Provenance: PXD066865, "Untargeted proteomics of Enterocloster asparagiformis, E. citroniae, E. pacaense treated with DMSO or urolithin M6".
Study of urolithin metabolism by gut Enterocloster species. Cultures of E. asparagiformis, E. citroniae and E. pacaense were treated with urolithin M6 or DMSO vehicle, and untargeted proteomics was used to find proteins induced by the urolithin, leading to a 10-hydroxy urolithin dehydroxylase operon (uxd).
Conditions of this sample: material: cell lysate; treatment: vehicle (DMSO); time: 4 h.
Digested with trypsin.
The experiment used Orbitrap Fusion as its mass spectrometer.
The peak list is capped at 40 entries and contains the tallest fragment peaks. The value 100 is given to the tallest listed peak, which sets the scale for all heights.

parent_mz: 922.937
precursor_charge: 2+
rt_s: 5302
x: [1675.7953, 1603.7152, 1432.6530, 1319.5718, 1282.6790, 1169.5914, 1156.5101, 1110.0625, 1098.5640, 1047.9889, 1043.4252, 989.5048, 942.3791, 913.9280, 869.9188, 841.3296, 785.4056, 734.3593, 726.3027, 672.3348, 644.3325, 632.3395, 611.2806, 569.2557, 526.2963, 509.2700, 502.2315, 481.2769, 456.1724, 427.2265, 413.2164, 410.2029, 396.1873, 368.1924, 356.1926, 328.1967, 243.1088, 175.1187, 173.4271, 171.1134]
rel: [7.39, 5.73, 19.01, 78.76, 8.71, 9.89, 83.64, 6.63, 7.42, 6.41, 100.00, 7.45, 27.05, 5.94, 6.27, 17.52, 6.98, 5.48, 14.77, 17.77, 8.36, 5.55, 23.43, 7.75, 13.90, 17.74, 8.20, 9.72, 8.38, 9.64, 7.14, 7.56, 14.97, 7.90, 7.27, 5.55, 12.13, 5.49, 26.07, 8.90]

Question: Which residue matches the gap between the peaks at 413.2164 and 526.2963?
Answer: The difference is 113.0799, which corresponds to leucine or isoleucine (L/I), residue mass 113.0841.

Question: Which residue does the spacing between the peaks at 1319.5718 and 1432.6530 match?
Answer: A difference of 113.0812 is observed; it matches leucine or isoleucine (L/I), residue mass 113.0841.

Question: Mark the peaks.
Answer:
- y1 +R, 175.1187
- y5, 611.2806
- y6 +D, 726.3027
- y7 +D, 841.3296
- y8 +T, 942.3791
- y9 +T, 1043.4252
- y10 +I, 1156.5101
- y11 +Y, 1319.5718
- y12 +L, 1432.6530
- y14 +GN, 1603.7152
- b2 +AV, 171.1134
- b5 +AGN, 413.2164
- b6 +L, 526.2963
- b5-NH3, 396.1873
- b6-NH3, 509.2700
- b7-NH3, 672.3348
- precursor-H2O(2+), 913.9280
- internal AGN, 243.1088
- internal AGNL, 356.1926

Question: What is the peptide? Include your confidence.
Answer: AVAGNLYITTDDGSYER (confidence 0.99)

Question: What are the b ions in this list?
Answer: b2, b5 and b6.

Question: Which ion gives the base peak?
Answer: The peak at m/z 1043.4252 is y9: the last 9 residues (TTDDGSYER), charge 1+.

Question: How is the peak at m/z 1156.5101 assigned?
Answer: Assignment for m/z 1156.5101: y10, i.e. the last 10 residues (ITTDDGSYER), charge 1+.

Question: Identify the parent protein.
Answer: Ferredoxin--NADP+ reductase (ABID13_003524, A0A3E2VR15, Enterocloster citroniae), residues 154 to 170 (other genes whose proteins hold it: 1).